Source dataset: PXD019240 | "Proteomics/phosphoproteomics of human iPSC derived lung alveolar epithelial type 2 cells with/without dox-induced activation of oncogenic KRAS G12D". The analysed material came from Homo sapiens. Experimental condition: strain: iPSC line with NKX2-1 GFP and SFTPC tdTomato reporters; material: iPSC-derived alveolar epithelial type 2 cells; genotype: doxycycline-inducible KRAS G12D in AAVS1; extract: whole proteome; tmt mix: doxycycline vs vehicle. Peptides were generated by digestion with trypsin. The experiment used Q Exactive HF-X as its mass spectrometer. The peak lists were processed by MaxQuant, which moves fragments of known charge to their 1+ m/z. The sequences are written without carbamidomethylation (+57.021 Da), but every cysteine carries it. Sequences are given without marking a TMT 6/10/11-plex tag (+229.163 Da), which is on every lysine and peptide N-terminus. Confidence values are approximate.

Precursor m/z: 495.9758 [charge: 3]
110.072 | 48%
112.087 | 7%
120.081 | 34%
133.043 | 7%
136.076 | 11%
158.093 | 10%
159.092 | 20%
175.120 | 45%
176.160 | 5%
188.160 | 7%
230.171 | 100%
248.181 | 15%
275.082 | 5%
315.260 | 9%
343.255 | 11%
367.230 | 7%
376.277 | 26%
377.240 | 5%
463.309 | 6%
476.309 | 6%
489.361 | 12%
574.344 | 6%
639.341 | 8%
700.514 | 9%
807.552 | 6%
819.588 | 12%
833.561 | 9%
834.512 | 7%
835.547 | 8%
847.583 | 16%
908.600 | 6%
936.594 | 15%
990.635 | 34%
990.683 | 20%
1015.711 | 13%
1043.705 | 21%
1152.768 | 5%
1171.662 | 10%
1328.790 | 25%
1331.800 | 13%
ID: LKFPVHMR (confident, 98%)
Mods: only the fixed ones
Formula: C64[13C]8H118N16[15N]2O13S
Monoisotopic mass: 1484.9056 Da
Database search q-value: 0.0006
Organism: Homo sapiens
Observed mass: 1484.906 Da
Annotation:
intact tag 230.171
immonium H 110.072
y1+ 175.120
immonium F 120.081
b5+ 1043.705
b3+ 847.583
a5+ 1015.711
a3+ 819.588
b1+ 343.255
y1-NH3+ 158.093
b2+ 700.514
a1+ 315.260
y5+ 639.341
immonium R-NH3 112.087